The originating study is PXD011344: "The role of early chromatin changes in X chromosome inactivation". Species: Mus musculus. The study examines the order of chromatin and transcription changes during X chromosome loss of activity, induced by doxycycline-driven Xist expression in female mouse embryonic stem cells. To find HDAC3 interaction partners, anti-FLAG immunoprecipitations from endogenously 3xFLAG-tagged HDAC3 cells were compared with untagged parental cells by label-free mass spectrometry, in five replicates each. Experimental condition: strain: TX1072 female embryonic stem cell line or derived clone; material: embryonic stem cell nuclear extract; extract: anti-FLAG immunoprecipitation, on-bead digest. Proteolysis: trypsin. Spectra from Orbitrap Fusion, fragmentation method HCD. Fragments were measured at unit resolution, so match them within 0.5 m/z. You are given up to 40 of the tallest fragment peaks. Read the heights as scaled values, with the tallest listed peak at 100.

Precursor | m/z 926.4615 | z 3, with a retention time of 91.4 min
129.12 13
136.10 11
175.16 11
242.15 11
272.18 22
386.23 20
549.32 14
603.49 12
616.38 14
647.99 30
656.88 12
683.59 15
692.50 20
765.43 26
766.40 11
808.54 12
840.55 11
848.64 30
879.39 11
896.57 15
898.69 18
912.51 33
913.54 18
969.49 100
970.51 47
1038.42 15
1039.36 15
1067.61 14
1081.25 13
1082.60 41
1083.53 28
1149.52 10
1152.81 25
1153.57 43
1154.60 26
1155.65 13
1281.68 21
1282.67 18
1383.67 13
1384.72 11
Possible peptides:
1. AHISSQNSELSSAALQALGFCLYNPR [0.99]
Modified residues: none | Molecular formula: C120H189N35O39S | Calculated monoisotopic mass: 2776.3603 Da | Mass error: +0.9 ppm | Backbone bonds with an ion: 13 of 25 | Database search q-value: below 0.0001 | Protein's organism: Mus musculus | Measured neutral mass: 2776.363 Da | Order taken from the database: A1-L10, S11-A13, C21-L22
Interpreted peaks:
129.12 13 n/a
136.10 11 Y immonium
175.16 11 y(1)
242.15 11 n/a
272.18 22 y(2)
386.23 20 y(3)
549.32 14 y(4)
603.49 12 n/a
616.38 14 n/a
647.99 30 b(13)-H2O 2+
656.88 12 b(13) 2+
683.59 15 b(14)-H2O 2+
692.50 20 b(14) 2+
765.43 26 y(6)
766.40 11 y(6) isotope
808.54 12 n/a
840.55 11 n/a
848.64 30 b(17) 2+
879.39 11 n/a
896.57 15 n/a
898.69 18 n/a
912.51 33 y(7)
913.54 18 y(7) isotope
969.49 100 y(8)
970.51 47 y(8) isotope
1038.42 15 n/a
1039.36 15 n/a
1067.61 14 b(10)
1081.25 13 n/a
1082.60 41 y(9)
1083.53 28 y(9) isotope
1149.52 10 n/a
1152.81 25 n/a
1153.57 43 y(10)
1154.60 26 n/a
1155.65 13 n/a
1281.68 21 y(11)
1282.67 18 y(11) isotope
1383.67 13 b(14)
1384.72 11 b(14) isotope